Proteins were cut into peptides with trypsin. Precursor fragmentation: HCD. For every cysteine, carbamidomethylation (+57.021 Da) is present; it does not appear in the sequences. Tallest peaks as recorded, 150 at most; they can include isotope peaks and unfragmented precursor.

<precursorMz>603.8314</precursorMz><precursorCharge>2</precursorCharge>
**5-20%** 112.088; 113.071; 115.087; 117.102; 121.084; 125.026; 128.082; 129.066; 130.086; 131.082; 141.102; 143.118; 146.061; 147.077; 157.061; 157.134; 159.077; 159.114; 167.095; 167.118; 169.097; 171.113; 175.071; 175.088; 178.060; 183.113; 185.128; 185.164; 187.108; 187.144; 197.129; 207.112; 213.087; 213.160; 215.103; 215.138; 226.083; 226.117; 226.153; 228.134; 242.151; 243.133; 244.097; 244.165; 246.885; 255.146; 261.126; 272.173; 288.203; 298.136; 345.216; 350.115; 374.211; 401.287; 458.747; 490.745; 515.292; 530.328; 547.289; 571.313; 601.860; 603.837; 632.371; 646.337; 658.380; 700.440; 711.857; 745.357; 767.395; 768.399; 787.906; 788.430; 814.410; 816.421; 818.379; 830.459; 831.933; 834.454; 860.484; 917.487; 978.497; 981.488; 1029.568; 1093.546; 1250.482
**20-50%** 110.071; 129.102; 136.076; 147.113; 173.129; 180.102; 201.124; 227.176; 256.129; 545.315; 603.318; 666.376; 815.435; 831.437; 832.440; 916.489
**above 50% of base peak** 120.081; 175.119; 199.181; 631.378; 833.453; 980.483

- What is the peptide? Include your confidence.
  ILM(ox)W(ox)TELIR
Chance of being right: 0.90
Other contenders: none found

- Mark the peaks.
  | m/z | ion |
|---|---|
| 833.453 | y6 |
| 199.181 | a2 |
| 980.483 | y7 |
| 175.119 | y1 |
| 631.378 | y5 |
| 916.489 | y7-CH4SO |
| 227.176 | b2 |
| 815.435 | y6-H2O |
| 490.745 | y7++ |
| 530.328 | y4 |
| 458.747 | y7-CH4SO++ |
| 547.289 | y8++ |
| 374.211 | b3 |
| 1029.568 | y8-CH4SO |
| 981.488 | y7 iso1 |
| 288.203 | y2 |
| 917.487 | y7-CH4SO iso1 |
| 834.454 | y6 iso1 |
| 112.088 | immonium R-NH3 |
| 515.292 | y8-CH4SO++ |
| 401.287 | y3 |
| 816.421 | y6-NH3 |